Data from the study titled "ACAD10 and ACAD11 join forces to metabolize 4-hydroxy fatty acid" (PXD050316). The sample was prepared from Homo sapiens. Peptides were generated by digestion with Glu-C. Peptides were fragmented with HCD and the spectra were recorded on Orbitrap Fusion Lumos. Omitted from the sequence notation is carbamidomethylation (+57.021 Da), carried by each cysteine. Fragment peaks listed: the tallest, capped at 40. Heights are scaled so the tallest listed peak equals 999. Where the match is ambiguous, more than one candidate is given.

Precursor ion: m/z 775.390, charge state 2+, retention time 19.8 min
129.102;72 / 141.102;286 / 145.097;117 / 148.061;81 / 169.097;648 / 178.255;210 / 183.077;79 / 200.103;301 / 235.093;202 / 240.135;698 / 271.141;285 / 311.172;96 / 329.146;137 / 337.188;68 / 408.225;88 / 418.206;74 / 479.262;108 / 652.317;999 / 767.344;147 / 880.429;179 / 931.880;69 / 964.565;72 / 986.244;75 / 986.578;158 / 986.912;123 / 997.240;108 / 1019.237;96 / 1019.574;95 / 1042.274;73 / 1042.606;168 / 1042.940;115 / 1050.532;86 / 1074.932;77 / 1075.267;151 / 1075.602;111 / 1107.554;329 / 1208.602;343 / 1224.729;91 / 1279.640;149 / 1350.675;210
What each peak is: 652.317 = y5, 1208.602 = y11, 1107.554 = y10, 200.103 = b2, 271.141 = b3, 1350.675 = y13, 880.429 = y7, 1279.640 = y12, 767.344 = y6, 1050.532 = y9, 148.061 = y1, 183.077 = b2-NH3, 418.206 = y3
Putative IDs: {"AQAATGGIIDPHRNE": 0.99}
Modifications: none
Intensity explained: 43%
Cleavages seen: 10 of 14
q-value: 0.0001
Source protein: Desmoplakin (DSP, P15924)
Protein's organism: Homo sapiens
Observed mass: 1548.765 Da